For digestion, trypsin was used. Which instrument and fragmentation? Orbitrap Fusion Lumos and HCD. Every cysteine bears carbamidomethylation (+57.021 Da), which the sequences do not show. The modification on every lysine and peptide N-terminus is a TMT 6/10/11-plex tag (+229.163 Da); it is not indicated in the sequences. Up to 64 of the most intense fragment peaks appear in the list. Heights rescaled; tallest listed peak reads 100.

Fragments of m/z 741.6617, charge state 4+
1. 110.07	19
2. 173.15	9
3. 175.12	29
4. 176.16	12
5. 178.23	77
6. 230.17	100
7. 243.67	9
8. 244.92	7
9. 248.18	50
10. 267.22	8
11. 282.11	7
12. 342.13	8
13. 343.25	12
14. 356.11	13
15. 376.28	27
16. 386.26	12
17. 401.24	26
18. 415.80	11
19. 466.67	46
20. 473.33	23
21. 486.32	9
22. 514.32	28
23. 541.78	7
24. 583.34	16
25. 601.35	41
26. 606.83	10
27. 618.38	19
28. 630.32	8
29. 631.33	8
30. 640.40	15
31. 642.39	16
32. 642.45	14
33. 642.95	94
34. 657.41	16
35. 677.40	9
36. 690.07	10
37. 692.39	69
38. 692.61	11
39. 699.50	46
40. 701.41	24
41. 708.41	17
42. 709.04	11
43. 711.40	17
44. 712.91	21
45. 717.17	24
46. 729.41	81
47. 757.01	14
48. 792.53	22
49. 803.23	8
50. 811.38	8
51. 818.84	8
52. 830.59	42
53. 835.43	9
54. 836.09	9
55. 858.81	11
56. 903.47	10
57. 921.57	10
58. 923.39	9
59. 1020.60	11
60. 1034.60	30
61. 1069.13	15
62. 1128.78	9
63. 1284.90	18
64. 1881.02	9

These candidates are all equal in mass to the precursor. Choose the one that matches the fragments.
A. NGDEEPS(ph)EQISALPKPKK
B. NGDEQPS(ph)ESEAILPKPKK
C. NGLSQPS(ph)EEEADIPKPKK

Answer C: NGLSQPS(ph)EEEADIPKPKK. The number of matched b and y ions is 8 for A, 8 for B and 14 for C.

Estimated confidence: high
Peak annotations: 230.17 (whole tag) | 376.28 (y1+) | 401.24 (b2+) | 415.80 (y3++) | 466.67 (y6+++) | 486.32 (a3+) | 514.32 (b3+) | 583.34 (b4-H2O+) | 601.35 (b4+) | 642.95 (y5++) | 699.50 (y6++) | 711.40 (b5-H2O+) | 717.17 (prec-H3PO4++++) | 729.41 (b5+) | 757.01 (y7++) | 792.53 (y8++) | 830.59 (y3+) | 921.57 (y10++) | 1020.60 (y12-H3PO4++) | 1069.13 (y13-H3PO4++) | 1284.90 (y5+)